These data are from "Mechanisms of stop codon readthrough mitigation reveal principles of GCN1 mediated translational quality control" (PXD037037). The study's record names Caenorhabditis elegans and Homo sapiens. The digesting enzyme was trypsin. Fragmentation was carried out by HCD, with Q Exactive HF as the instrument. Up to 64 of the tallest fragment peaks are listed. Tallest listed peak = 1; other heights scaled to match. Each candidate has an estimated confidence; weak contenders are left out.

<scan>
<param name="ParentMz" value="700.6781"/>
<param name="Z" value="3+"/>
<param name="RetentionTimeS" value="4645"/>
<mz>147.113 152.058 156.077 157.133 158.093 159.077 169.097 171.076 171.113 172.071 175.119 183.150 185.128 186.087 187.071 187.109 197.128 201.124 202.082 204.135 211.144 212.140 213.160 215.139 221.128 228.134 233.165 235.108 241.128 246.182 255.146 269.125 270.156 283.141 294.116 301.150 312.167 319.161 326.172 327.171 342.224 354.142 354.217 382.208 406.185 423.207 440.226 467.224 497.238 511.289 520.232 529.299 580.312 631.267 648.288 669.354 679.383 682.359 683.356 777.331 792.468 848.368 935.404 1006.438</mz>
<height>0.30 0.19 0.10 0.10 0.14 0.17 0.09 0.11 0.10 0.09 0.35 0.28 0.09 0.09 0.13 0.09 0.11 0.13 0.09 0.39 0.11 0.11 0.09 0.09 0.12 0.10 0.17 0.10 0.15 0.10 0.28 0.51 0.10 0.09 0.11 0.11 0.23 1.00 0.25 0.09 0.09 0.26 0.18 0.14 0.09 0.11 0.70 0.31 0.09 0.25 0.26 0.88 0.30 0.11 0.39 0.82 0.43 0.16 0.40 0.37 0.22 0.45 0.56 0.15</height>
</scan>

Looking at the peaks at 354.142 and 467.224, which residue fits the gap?
Observed difference: 113.082. Matching residue: leucine or isoleucine (L/I). Residue mass: 113.084.

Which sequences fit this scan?
- TDHLIVLTSNASAEQNC[Carbamidomethyl]AR (0.99)

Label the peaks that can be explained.
935.404 [y8], 848.368 [y7], 679.383 [b6], 648.288 [y5], 777.331 [y6], 175.119 [y1], 467.224 [b4], 580.312 [b5], 520.232 [y4], 354.142 [b3], 792.468 [b7], 1006.438 [y9], 158.093 [y1-NH3], 631.267 [y5-NH3], 406.185 [y3]

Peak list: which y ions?
y1, y3, y4, y5, y6, y7, y8 and y9.

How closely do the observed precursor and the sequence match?
The calculated m/z is 700.6761, so the error is +2.8 ppm.

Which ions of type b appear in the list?
b3, b4, b5, b6 and b7.